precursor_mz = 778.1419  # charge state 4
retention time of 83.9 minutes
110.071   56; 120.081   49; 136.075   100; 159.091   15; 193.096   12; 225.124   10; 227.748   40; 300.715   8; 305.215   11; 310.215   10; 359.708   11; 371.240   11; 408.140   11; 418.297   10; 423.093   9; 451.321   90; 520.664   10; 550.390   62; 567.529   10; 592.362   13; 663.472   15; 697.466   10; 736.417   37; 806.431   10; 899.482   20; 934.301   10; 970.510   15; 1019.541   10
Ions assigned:
mz,ion
120.081,immonium F
136.075,immonium Y
305.215,whole tag
408.140,internal DYE
451.321,y1
550.390,y2
592.362,b3
663.472,y3
736.417,b5
899.482,b6
970.510,b7
Peptide call: (+304.21)-SLSSGYASFDYEDAGYQTAELVK(+304.21) [90%]
Mods: a TMTpro tag on the N-terminus and a TMTpro tag on K23; Chemical formula: C127[13C]14H211N27[15N]4O47; Precursor mass error: -1.3 ppm; Matched intensity: 63%; Bond coverage: 7 of 22; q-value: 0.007

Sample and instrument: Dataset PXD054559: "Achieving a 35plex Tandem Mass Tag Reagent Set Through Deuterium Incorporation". Source organism: Homo sapiens. Sample conditions: material: cells. Digestion enzyme: trypsin. Ions fragmented via HCD.